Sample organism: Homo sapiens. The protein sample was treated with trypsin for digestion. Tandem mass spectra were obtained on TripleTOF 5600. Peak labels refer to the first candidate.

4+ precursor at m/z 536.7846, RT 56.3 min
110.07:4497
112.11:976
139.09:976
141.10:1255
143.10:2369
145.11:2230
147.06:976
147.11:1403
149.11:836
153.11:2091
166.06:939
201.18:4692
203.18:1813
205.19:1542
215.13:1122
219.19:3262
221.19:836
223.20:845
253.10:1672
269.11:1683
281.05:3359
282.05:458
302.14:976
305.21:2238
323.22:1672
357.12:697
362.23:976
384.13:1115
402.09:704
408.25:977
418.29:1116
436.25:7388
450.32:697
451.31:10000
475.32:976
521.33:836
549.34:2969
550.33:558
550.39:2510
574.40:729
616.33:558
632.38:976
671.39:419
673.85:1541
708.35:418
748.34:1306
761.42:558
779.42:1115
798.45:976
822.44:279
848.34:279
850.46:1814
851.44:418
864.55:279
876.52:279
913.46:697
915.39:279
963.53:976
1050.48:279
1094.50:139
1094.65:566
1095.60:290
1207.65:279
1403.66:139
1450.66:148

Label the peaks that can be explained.
y1 451.31, y2 550.39, y4 798.45, y5 913.46, b1 436.25, b2 549.34, b4 779.42, b5 850.46, b6 963.53, b8^2 616.33, b9^2 673.85, b10^2 748.34, b3-H2O 632.38, b4-H2O 761.42, a1 408.25, a2 521.33, MH internal 269.11, MHD internal 384.13, imm. H 110.07, intact tag 305.21

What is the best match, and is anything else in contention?
[+304.2054]-MLTEAIMHDC[+45.9877]VVK[+304.2054] [confident, 99%]

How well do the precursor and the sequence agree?
Referenced to the computed m/z of 536.7854, the error is -1.4 ppm.

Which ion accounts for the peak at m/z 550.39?
The peak at m/z 550.39 comes from y2, that is, the last 2 residues (VK), charge 1+.

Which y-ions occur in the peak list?
y1, y2, y4 and y5.